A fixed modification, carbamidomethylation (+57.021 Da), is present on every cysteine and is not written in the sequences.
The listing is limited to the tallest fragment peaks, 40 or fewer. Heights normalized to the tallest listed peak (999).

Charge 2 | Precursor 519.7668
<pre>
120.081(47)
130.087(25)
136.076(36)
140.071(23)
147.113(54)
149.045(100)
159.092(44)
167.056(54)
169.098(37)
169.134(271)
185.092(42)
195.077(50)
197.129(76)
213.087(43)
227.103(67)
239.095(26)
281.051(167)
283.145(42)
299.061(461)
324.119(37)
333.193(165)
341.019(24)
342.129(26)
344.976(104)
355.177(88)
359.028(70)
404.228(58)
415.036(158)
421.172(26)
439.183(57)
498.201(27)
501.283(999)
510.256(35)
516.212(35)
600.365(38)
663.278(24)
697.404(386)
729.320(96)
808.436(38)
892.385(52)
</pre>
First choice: [-17.0265]-QTEPVPAWK
Est. probability: 0.99
Alternatives: none found
Modified residues: cyclisation to pyroglutamate on the N-terminus; Formula: C49H71N11O14; Calculated monoisotopic mass: 1037.5182 Da; Intensity explained: 62%; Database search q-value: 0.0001; Order not fixed by the main ion series: Q1-T2
Ion assignments: {"y1-NH3": 130.087, "y1": 147.113, "imm(W)": 159.092, "internal PA": 169.098, "internal PV-CO": 169.134, "a2": 185.092, "b2-H2O": 195.077, "internal PV": 197.129, "b2": 213.087, "internal EP": 227.103, "b3-H2O": 324.119, "y2": 333.193, "b3": 342.129, "internal PAW": 355.177, "y3": 404.228, "b4-H2O": 421.172, "b4": 439.183, "y4": 501.283, "y6": 697.404, "y7-H2O": 808.436}

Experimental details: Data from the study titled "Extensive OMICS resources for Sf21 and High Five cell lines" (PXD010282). The study covers Spodoptera frugiperda and Trichoplusia ni. Sample conditions: strain: High Five; material: cells; extract: tryptic peptides, high pH reversed-phase prefractionated; method: MaxQuant Andromeda peak list, HCD FTMS. Digest: trypsin. Charge deconvolution was applied to those fragments whose charge was readable.